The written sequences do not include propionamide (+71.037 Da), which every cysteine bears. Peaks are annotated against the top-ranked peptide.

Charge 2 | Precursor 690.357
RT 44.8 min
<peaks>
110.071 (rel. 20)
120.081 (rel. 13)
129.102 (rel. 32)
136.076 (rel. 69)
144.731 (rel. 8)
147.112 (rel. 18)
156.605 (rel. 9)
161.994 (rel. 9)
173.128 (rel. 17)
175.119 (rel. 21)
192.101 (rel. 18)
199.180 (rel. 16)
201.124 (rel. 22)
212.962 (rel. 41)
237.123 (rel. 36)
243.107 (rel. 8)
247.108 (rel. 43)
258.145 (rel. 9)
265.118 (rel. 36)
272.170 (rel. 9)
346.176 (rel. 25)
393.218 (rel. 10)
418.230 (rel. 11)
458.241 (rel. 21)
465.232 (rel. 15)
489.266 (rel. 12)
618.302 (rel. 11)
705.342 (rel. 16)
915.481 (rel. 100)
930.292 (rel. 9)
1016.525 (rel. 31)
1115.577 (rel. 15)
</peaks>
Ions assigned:
147.112 → y1 +K
418.230 → y4 +DGV
489.266 → y5 +A
618.302 → y6 +E
705.342 → y7 +S
915.481 → y9 +PL
458.241 → y9^2+
1016.525 → y10 +T
1115.577 → y11 +V
265.118 → b2 +YT
465.232 → b4 +VT
129.102 → y1-H2O
247.108 → b2-H2O
346.176 → b3-H2O
237.123 → a2
173.128 → int(TV-CO)
201.124 → int(TV)
136.076 → immonium Y
Best candidate: YTVTPLSEADGVK [0.99]
Modifications: none
Molecular formula: C61H98N14O22
Calculated monoisotopic mass: 1378.6980 Da
Bonds covered: 8 of 12
Residues whose order the peaks leave open: Y1-T2, P5-L6, D10-V12

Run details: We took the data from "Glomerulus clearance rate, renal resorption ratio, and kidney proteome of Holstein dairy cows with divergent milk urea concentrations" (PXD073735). Taxonomy: Bos taurus. The sample: strain: German Holstein; material: kidney cortex and medulla; medium: total mixed ration, 15% crude protein. Proteins were digested with trypsin. These spectra were measured on Q Exactive HF.